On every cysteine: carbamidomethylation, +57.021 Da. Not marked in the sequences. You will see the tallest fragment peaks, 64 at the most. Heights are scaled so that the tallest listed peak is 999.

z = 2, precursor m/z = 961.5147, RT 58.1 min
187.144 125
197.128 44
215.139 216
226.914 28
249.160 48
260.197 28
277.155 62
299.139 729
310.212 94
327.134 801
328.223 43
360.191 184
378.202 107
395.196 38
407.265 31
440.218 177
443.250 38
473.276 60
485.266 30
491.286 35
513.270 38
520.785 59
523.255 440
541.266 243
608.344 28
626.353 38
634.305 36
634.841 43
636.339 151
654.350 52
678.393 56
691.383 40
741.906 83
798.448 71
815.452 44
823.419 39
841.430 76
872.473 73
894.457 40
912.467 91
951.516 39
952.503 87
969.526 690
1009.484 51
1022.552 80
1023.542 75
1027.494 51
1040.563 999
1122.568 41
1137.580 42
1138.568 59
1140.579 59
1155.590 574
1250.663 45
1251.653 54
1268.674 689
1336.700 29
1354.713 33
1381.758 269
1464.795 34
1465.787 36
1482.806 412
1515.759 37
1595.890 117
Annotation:
| m/z | ion |
|---|---|
| 1040.563 | y9 |
| 327.134 | b2 |
| 299.139 | a2 |
| 969.526 | y8 |
| 1268.674 | y11 |
| 1155.590 | y10 |
| 523.255 | b4-18 |
| 1482.806 | y13 |
| 1381.758 | y12 |
| 541.266 | b4 |
| 215.139 | int IT |
| 360.191 | int YIT-18 |
| 440.218 | b3 |
| 636.339 | b5-18 |
| 187.144 | int IT-28 |
| 1595.890 | y14 |
| 378.202 | int YIT |
| 310.212 | int ITI-18 |
| 952.503 | parent-18(2+) |
| 741.906 | y13(2+) |
| 1022.552 | y9-18 |
| 1023.542 | y9-17 |
| 872.473 | y7 |
| 798.448 | y14(2+) |
| 277.155 | int YI |
| 1138.568 | y10-17 |
| 520.785 | y9(2+) |
| 678.393 | y5 |
| 1251.653 | y11-17 |
| 654.350 | b5 |
| 249.160 | int YI-28 |
| 1250.663 | y11-18 |
| 197.128 | int IT-18 |
| 815.452 | y6 |
| 328.223 | int ITI |
| 634.841 | y11(2+) |
| 1137.580 | y10-18 |
| 691.383 | y12(2+) |
| 951.516 | y8-18 |
| 626.353 | a5 |
| 443.250 | int TIID |
| 513.270 | a4 |
| 1515.759 | b13 |
| 1465.787 | y13-17 |
| 491.286 | int YITI |
| 1464.795 | y13-18 |
| 407.265 | y3 |
| 485.266 | y8(2+) |
| 260.197 | y2 |
Top candidate: YYITIIDAPGHRDFIK
Estimated confidence: 99%
Other candidates: none close
Molecular formula: C91H136N22O24; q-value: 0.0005; Observed mass: 1921.015 Da; Residues whose order the peaks leave open: R12-D13, I15-K16

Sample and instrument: The digesting enzyme was trypsin. Peptides were fragmented with HCD and the spectra were recorded on Orbitrap Exploris 480.